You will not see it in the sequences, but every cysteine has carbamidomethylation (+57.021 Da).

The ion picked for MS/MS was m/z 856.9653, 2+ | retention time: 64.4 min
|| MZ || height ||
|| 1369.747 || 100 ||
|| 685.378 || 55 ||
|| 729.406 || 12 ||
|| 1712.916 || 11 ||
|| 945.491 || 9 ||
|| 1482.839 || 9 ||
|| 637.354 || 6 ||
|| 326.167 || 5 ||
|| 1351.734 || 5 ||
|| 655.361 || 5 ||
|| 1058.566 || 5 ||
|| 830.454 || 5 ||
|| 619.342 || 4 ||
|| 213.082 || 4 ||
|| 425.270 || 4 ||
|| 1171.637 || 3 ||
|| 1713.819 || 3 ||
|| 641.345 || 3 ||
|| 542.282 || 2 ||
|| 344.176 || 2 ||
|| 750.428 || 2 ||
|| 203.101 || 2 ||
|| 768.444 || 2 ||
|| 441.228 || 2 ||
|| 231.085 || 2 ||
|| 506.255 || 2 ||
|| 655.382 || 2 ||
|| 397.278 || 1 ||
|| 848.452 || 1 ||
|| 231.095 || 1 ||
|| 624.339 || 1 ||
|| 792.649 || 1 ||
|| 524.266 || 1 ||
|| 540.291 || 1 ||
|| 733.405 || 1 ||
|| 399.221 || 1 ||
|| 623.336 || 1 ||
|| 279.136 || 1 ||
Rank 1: ETIPTIIDTPEALTAK
Assignment confidence: 99%
Mods: none
Calculated monoisotopic mass: 1711.9244 Da
Share of listed intensity explained: 92%
Bonds covered: 8 of 15
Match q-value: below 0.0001
Measured neutral mass: 1711.916 Da
Residues the ladder does not order: E1-T2, P10-K16
Peaks accounted for: 729.406 -> y7+, 830.454 -> y8+, 945.491 -> y9+, 1058.566 -> y10+, 1171.637 -> y11+, 1369.747 -> y13+, 685.378 -> y13++, 1482.839 -> y14+, 231.095 -> b2+, 344.176 -> b3+, 441.228 -> b4+, 542.282 -> b5+, 655.361 -> b6+, 768.444 -> b7+, 1351.734 -> y13-H2O+, 733.405 -> y14-NH3++, 213.082 -> b2-H2O+, 326.167 -> b3-H2O+, 524.266 -> b5-H2O+, 637.354 -> b6-H2O+, 750.428 -> b7-H2O+, 203.101 -> a2+, 848.452 -> precursor-NH3++, 1712.916 -> precursor+, 425.270 -> internal IPTI, 641.345 -> internal PTIIDT

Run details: Proteolysis was carried out with trypsin.